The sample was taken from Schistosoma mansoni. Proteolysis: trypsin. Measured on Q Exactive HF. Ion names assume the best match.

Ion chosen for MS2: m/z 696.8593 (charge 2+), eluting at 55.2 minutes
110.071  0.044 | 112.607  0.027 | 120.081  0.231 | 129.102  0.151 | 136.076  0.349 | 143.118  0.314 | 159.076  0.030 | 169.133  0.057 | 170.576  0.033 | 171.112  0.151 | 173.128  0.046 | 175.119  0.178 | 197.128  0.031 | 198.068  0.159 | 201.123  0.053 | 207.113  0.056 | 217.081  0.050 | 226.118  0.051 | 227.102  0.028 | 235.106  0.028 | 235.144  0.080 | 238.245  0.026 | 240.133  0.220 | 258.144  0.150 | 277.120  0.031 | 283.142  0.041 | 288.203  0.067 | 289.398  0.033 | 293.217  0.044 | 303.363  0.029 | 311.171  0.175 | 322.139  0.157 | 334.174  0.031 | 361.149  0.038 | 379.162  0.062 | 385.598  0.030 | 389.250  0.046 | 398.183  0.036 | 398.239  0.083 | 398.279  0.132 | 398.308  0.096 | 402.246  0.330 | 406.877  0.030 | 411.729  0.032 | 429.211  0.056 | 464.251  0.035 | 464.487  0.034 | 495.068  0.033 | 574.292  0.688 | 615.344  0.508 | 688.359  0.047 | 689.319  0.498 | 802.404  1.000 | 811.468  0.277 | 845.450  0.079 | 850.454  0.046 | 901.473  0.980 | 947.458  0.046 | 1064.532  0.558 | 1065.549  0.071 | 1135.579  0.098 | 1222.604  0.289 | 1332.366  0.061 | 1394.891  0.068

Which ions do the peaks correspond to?
175.119,y(1) +R
288.203,y(2) +I
402.246,y(3) +N
574.292,y(5) +GD
689.319,y(6) +D
802.404,y(7) +L
901.473,y(8) +V
1064.532,y(9) +Y
1135.579,y(10) +A
1222.604,y(11) +S
171.112,b(2) +GI
258.144,b(3) +S
240.133,b(3)-18
311.171,b(4)-18
143.118,a(2)
159.076,internal SA
173.128,internal IS-28
201.123,internal IS
207.113,internal AY-28
235.106,internal AY
322.139,internal SAY
334.174,internal AYV
136.076,immonium Y

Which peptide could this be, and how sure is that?
1. GISAYVLDGDNIR: very high, 99%

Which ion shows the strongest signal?
The peak at m/z 802.404 is y(7): the last 7 residues (LDGDNIR), charge 1+.

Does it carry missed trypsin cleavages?
No missed sites.

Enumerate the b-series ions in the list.
b2 and b3.

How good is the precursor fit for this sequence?
The deviation from the calculated m/z of 696.8595 is -0.3 ppm.